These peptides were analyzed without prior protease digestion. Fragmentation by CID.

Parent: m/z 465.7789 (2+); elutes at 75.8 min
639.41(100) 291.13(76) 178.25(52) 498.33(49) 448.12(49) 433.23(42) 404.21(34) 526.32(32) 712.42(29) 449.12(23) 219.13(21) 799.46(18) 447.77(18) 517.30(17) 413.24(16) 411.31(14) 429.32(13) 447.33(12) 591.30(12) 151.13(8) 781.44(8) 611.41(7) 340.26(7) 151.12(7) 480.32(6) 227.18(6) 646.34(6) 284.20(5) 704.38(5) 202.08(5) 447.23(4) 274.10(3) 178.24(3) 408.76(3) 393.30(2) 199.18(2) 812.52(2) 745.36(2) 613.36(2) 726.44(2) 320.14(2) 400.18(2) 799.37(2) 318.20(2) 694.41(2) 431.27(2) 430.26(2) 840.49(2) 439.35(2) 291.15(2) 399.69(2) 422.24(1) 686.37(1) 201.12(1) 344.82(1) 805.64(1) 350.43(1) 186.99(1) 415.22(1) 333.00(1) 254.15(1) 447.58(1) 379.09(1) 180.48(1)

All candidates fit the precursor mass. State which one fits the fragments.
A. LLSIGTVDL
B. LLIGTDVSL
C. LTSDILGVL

(B)

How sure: firm, 99%
Identified fragments: 199.18: a2+, 201.12: y2-H2O+, 219.13: y2+, 227.18: b2+, 274.10: internal GTD, 284.20: internal LIG, 318.20: y3+, 340.26: b3+, 415.22: y4-H2O+, 433.23: y4+, 480.32: b5-H2O+, 498.33: b5+, 591.30: y6+, 613.36: b6+, 686.37: y7-H2O+, 694.41: b7-H2O+, 704.38: y7+, 712.42: b7+, 781.44: b8-H2O+, 799.46: b8+